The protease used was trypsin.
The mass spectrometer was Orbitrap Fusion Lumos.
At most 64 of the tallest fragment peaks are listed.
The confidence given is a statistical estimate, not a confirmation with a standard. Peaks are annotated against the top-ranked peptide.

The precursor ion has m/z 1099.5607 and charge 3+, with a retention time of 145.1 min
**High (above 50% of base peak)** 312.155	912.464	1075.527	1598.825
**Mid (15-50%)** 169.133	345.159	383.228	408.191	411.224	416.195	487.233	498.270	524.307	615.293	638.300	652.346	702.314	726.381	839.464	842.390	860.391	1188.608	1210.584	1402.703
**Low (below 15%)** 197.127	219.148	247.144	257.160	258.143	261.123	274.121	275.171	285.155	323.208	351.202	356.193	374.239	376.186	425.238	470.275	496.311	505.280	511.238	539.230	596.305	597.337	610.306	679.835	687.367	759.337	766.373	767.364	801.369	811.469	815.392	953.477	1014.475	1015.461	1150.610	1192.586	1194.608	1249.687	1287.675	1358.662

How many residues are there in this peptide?
Length: 31 residues.

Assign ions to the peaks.
PV-CO internal: 169.133
PV internal: 197.127
VF-CO internal: 219.148
VF internal: 247.144
y(2)-H2O: 257.160
y(2)-NH3: 258.143
YP internal: 261.123
b(3): 274.121
y(2): 275.171
PVD internal: 312.155
b(4): 345.159
PGPV internal: 351.202
y(3): 374.239
FVE internal: 376.186
PYF internal: 408.191
PVDV internal: 411.224
b(5): 416.195
LPVD internal: 425.238
b(6): 487.233
PGPVF internal: 498.270
y(4): 505.280
PVDVL internal: 524.307
PYFM internal: 539.230
PGPVFV internal: 597.337
b(7): 615.293
PYFMV internal: 638.300
y(5): 652.346
PVDVLY internal: 687.367
b(9): 759.337
b(10): 860.391
y(7): 912.464
y(8): 1075.527
y(9): 1188.608
b(14)-H2O: 1192.586
b(14): 1210.584
y(10): 1287.675
y(11): 1402.703
y(13): 1598.825

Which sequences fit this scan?
AAMAAAQSGTPGPVFVELPVDVLYPYFMVQK
Probability: 99%

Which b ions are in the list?
b3, b4, b5, b6, b7, b9, b10 and b14.

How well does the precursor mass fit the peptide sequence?
Theoretical m/z 1099.5627; mass error -1.8 ppm.